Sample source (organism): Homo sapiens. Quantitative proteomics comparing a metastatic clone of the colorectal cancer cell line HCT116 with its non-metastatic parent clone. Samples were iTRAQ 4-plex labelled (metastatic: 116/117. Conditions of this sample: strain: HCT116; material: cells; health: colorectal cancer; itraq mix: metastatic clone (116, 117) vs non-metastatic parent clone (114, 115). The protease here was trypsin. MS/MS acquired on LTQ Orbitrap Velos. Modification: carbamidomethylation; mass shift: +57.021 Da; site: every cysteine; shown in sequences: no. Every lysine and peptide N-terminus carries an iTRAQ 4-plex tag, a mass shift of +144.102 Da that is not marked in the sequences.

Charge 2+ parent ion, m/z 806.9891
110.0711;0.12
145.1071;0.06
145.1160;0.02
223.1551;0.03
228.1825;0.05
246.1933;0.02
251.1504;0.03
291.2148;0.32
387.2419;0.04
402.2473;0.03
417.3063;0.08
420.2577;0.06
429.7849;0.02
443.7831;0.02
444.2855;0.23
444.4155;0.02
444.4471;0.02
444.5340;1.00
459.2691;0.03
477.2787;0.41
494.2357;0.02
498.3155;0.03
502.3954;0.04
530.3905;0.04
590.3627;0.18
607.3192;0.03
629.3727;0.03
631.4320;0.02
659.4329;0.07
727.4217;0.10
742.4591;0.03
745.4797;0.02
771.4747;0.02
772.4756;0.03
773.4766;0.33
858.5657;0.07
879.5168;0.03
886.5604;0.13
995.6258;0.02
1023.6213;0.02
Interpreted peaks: [(291.2148, "y1"), (420.2577, "y2"), (477.2787, "y3"), (590.3627, "y4"), (727.4217, "y5"), (417.3063, "b1"), (530.3905, "b2"), (659.4329, "b3"), (773.4766, "b4"), (886.5604, "b5"), (443.7831, "b5²⁺"), (1023.6213, "b6"), (402.2473, "y2-H2O"), (459.2691, "y3-H2O"), (502.3954, "a2"), (631.4320, "a3"), (745.4797, "a4"), (858.5657, "a5"), (995.6258, "a6"), (223.1551, "internal IH-CO"), (251.1504, "internal IH"), (494.2357, "internal ENIH"), (110.0711, "imm. H")]
Peptide: KIENIHIGEK (prob. 0.99)
Formula: C64[13C]9H125N18[15N]3O19
Monoisotopic mass: 1611.9674 Da
Precursor mass error: -2.3 ppm
Share of listed intensity explained: 56%
Taxon: Homo sapiens
Observed mass: 1611.964 Da
Stretches of unproven order: none